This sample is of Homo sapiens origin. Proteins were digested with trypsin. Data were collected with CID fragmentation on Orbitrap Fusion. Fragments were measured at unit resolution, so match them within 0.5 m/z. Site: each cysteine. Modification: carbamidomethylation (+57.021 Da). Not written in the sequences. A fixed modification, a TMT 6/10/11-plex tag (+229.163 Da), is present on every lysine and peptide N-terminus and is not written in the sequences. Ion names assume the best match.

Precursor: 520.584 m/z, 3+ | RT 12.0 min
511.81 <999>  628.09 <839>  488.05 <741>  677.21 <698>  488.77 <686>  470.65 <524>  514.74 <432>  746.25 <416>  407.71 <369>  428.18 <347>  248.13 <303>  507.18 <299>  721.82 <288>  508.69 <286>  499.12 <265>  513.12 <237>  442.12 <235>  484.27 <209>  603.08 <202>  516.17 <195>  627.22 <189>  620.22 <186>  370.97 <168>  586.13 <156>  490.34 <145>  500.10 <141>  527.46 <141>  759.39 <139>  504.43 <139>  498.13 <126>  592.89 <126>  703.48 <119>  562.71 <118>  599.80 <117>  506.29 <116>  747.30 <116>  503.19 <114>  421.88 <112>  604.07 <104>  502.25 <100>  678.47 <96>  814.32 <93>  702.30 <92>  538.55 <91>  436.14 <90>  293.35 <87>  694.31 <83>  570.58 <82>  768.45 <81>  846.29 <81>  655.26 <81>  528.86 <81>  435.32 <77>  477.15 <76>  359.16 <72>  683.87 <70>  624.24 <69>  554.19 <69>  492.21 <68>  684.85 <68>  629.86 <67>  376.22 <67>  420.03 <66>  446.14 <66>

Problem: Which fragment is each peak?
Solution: [(436.14, "y3"), (507.18, "y4"), (620.22, "y5"), (677.21, "y6"), (814.32, "y7"), (407.71, "y7^2+"), (488.05, "y8^2+"), (516.17, "y9^2+"), (586.13, "b5"), (746.25, "b6"), (442.12, "b7^2+"), (470.65, "b8^2+"), (527.46, "b9^2+"), (562.71, "b10^2+"), (514.74, "parent-18^3+"), (747.30, "b6 M+1")]

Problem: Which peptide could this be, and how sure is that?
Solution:
1. AGNGGCHGLATCR	0.99

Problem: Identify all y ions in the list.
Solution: y3, y4, y5, y6, y7, y8 and y9.